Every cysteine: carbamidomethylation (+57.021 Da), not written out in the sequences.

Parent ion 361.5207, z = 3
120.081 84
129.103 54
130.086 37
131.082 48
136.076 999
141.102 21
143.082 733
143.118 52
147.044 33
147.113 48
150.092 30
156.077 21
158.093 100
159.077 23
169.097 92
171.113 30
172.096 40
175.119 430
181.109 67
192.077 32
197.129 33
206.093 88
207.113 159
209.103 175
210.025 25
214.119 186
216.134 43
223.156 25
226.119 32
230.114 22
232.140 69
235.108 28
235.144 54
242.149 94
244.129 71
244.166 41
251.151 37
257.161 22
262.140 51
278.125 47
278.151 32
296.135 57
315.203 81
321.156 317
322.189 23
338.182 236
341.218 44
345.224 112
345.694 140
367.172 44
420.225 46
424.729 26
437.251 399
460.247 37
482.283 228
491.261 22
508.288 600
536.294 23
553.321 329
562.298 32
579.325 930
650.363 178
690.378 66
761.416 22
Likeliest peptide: YASAHAHLGR
Match confidence: confident, 99%
Modifications: none; Chemical formula: C47H71N17O13; Calculated mass: 1081.5417 Da; Intensity explained: 36%; Backbone bonds with an ion: 9 of 9; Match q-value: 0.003; Measured neutral mass: 1081.540 Da; Order not shown by the fragments: none
Peak identities: 136.08 [immonium Y], 158.09 [y1-NH3], 175.12 [y1], 207.11 [a2], 230.11 [int ASA], 232.14 [y2], 235.11 [b2], 278.13 [int SAH-H2O], 296.14 [int SAH], 322.19 [int AHL], 345.22 [y3], 345.69 [y6^2], 367.17 [int ASAH], 424.73 [y8^2], 460.25 [y9^2], 482.28 [y4], 536.29 [y5-NH3], 553.32 [y5], 690.38 [y6], 761.42 [y7]

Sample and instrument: The proteins underwent trypsin digestion. Which instrument and fragmentation? Q Exactive HF and HCD.